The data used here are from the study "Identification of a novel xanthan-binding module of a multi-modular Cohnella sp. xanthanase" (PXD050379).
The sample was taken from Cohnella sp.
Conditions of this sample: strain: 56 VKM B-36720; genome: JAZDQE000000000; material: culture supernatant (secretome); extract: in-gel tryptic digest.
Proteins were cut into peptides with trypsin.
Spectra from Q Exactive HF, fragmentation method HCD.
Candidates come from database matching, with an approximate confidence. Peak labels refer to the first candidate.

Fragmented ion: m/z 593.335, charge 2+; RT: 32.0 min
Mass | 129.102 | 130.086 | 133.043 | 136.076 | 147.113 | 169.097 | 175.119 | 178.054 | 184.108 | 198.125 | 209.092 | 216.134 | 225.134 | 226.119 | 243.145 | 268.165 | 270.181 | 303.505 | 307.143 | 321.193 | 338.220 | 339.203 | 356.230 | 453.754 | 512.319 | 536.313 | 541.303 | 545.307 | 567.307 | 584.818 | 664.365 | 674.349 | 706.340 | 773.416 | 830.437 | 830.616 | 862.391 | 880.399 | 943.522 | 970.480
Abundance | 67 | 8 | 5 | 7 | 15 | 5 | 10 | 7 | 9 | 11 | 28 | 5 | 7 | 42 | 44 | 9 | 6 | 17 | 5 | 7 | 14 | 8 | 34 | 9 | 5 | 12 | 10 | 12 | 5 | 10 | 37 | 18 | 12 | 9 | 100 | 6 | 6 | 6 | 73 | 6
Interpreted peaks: 175.119 y1 +R, 545.307 y5, 674.349 y6 +E, 773.416 y7 +V, 830.437 y8 +G, 943.522 y9 +L, 536.313 y10(2+) +K, 243.145 b2 +NK, 356.230 b3 +L, 512.319 b5 +GV, 225.134 b2-18, 226.119 b2-17, 338.220 b3-18, 339.203 b3-17, 584.818 parent-17(2+), 270.181 internal LGV
Proposed peptide: NKLGVEAEAVR - 0.99
Modifications: none; Elemental formula: C50H88N16O17; Calculated mass: 1184.6513 Da; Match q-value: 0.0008; From protein: Probable manganese-dependent inorganic pyrophosphatase (ppaC, A0ABT6TGX4); Position in protein: 28-38; Precursor neutral mass: 1184.655 Da